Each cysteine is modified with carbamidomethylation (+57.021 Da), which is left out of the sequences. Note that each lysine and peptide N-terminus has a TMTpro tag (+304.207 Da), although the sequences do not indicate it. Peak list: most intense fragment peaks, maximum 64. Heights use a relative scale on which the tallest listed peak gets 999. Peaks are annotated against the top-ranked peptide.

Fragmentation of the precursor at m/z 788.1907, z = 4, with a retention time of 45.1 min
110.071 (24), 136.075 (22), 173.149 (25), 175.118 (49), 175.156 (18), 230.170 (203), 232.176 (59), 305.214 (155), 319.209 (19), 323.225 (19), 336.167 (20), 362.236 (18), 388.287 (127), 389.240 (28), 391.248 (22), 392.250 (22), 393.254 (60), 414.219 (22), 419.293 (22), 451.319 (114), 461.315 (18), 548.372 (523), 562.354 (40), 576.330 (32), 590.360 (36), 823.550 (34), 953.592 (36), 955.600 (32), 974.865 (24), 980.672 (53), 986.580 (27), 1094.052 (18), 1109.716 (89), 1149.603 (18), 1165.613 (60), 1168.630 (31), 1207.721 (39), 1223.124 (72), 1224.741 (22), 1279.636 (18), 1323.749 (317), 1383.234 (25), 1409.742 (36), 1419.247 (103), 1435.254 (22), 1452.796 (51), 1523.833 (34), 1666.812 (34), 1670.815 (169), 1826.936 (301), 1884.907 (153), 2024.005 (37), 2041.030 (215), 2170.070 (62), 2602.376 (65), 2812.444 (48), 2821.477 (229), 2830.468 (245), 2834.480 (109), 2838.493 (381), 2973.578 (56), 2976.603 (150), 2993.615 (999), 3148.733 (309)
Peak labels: 548.372 is y2+, 1323.749 is b6+, 1826.936 is b11+, 2041.030 is b13+, 305.214 is whole tag, 451.319 is y1+, 1109.716 is y4+, 2602.376 is b15+, 2170.070 is b14+, 980.672 is y3+, 1452.796 is b7+, 1207.721 is y5-NH3+, 2024.005 is b13-NH3+, 590.360 is b2+, 1523.833 is b8+, 1224.741 is y5+, 461.315 is b1+
Possible peptides:
1. REGKEDEASTDVDEKPK, very strong
Modified residues: only the fixed ones | Molecular formula: C110[13C]28H229N27[15N]8O46 | Precursor error: -0.7 ppm | Explained intensity: 33% | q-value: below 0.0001 | Protein match: Monocarboxylate transporter 1 (Slc16a1, P53986) | Residues: 453-469 | Protein's organism: Mus musculus | Residues whose order the peaks leave open: G3-D6, S9-D11

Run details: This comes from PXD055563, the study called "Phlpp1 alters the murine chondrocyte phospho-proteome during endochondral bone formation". Species sampled: Mus musculus. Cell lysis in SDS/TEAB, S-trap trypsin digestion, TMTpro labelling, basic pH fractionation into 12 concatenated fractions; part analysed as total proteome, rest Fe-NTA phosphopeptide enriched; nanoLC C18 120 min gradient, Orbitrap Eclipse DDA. Experimental condition: material: chondrocytes; extract: total protein (unenriched); fraction: 09. Proteolysis: trypsin.